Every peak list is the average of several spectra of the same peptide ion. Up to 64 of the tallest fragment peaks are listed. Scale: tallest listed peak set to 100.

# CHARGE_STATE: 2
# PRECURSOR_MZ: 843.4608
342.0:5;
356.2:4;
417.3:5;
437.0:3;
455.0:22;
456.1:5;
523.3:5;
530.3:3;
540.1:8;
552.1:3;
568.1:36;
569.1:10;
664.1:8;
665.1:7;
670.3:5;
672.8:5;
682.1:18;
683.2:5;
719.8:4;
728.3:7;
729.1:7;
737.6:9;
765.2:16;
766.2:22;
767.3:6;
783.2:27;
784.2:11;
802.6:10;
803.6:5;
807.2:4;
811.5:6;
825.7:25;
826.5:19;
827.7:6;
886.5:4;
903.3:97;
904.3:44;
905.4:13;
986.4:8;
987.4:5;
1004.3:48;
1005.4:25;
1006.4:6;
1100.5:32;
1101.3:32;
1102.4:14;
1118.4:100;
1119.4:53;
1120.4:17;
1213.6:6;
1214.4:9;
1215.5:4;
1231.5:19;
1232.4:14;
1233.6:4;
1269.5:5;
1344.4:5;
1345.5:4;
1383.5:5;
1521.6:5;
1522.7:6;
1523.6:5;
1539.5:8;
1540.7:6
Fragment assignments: 342.0 is b(3); 437.0 is b(4)-H2O; 455.0 is b(4); 456.1 is b(4)+i; 530.3 is y(5); 540.1 is a(5); 568.1 is b(5); 569.1 is b(5)+i; 664.1 is b(6)-H2O; 672.8 is y(12)^2; 682.1 is b(6); 683.2 is b(6)+i; 737.6 is y(13)^2; 765.2 is b(7)-H2O; 766.2 is b(7)-NH3; 767.3 is b(7)-NH3+i; 783.2 is b(7); 784.2 is b(7)+i; 903.3 is y(8); 904.3 is y(8)+i; 986.4 is y(9)-H2O; 1004.3 is y(9); 1005.4 is y(9)+i; 1118.4 is y(10); 1119.4 is y(10)+i; 1213.6 is y(11)-H2O; 1214.4 is y(11)-NH3; 1215.5 is y(11)-NH3+i; 1231.5 is y(11); 1232.4 is y(11)+i; 1269.5 is b(11); 1344.4 is y(12); 1345.5 is y(12)+i; 1383.5 is b(12); 1521.6 is b(14)-H2O; 1522.7 is b(14)-NH3; 1523.6 is b(14)-NH3+i; 1539.5 is b(14); 1540.7 is b(14)+i
Match: VLELINTPEM[Oxidation]LNGVK
Posterior probability: 99%
Mods: oxidation on M10; Calculated mass: 1684.9070 Da; Intensity explained: 74%; Source protein: Succinylornithine transaminase (astC, P77581); Residues: 295-309; Protein's organism: Escherichia coli; Order not fixed by the main ion series: V1-L2, P8-M10, G13-V14

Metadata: Source species: Escherichia coli. The method of fragmentation was CID. Expect fragment mass errors of up to 0.5 m/z.